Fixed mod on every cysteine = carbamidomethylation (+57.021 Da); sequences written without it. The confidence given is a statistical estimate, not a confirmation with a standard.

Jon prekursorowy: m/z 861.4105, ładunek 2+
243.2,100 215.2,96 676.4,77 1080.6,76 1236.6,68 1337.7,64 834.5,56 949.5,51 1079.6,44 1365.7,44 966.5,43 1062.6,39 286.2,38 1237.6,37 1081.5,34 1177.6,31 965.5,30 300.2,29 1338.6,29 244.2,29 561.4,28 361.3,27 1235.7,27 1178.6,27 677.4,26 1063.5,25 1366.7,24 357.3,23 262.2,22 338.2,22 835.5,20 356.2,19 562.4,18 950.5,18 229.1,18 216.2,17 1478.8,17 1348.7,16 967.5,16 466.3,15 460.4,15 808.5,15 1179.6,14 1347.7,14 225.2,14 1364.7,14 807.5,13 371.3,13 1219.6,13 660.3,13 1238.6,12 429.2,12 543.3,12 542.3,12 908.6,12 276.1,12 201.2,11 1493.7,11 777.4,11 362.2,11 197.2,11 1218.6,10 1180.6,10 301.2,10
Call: VEGVCDLDGTPLYQR (very strong, 99%)
Modifications: only the fixed ones; Molecular formula: C73H116N20O26S; Mass error: -1.5 ppm; Matched intensity: 36%; Residues whose order the peaks leave open: V1-E2, P11-L12, Y13-R15
Peak labels: 676.4 [y5]; 1337.7 [y11]; 834.5 [y7]; 949.5 [y8]; 1062.6 [y9]; 286.2 [b3]; 1177.6 [y10]; 1338.6 [y11 13C]; 561.4 [y4-H2O]; 1178.6 [y10 13C]; 677.4 [y5 13C]; 1063.5 [y9 13C]; 357.3 [a4]; 835.5 [y7 13C]; 950.5 [y8 13C]; 229.1 [b2]; 466.3 [y3]; 660.3 [b6]; 201.2 [a2]; 1493.7 [y13]; 777.4 [y6]

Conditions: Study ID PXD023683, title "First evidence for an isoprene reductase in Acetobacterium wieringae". The sample: organism: enrichment culture (Acetobacterium wieringae and Comamonas sp.); material: cells; medium: H2/bicarbonate minimal medium; treatment: isoprene; time: 10 days. The sample was digested using trypsin. Tandem mass spectra were obtained on Orbitrap Fusion Lumos by means of HCD fragmentation. Fragment tolerance: 0.5 m/z.